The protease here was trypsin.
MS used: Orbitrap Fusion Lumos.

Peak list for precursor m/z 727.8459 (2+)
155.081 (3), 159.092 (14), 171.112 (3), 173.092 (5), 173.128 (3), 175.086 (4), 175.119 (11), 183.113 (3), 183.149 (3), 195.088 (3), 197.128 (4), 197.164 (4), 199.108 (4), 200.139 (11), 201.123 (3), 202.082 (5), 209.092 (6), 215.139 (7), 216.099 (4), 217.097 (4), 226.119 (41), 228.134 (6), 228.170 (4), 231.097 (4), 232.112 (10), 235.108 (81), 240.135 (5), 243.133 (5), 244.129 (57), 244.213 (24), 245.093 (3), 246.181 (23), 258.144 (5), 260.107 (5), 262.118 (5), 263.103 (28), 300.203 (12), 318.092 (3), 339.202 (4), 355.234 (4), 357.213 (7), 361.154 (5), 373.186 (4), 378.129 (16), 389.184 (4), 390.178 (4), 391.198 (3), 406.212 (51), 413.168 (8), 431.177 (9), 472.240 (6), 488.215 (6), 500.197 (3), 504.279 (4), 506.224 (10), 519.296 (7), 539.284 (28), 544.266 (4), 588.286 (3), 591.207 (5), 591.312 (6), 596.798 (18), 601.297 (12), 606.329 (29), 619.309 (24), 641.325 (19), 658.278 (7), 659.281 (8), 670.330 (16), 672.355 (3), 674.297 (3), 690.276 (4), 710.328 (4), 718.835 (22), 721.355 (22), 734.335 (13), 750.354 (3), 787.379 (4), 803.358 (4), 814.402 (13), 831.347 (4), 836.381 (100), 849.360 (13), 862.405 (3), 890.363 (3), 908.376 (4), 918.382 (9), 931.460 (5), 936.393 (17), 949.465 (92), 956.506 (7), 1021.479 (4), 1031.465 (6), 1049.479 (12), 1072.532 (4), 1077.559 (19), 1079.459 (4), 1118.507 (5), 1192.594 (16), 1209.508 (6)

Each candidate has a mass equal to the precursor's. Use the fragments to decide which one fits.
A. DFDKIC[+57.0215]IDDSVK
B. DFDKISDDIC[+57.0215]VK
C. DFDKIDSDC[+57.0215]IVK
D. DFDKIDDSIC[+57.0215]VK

Answer: D

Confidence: 99%
Peak identities:
173.13 internal SI-CO
183.11 internal SI-H2O
201.12 internal SI
228.17 y2-H2O
232.11 internal C[+57.0215]V-CO
235.11 a2
244.13 internal DK
245.09 b2-H2O
246.18 y2
260.11 internal C[+57.0215]V
263.10 b2
318.09 internal DDS
357.21 internal DKI
361.15 internal SIC[+57.0215]
378.13 b3
389.18 y3-NH3
391.20 internal FDK
406.21 y3
431.18 internal IDDS
472.24 internal DKID
488.22 b4-H2O
504.28 internal FDKI
506.22 b4
519.30 y4
539.28 y9++
588.29 y10-NH3++
591.31 a5
596.80 y10++
601.30 b5-H2O
606.33 y5
619.31 b5
670.33 y11++
718.84 prec-H2O++
721.36 y6
734.34 b6
831.35 b7-H2O
836.38 y7
849.36 b7
918.38 b8-H2O
931.46 y8-H2O
936.39 b8
949.47 y8
1021.48 a9
1031.47 b9-H2O
1049.48 b9
1077.56 y9
1192.59 y10
1209.51 b10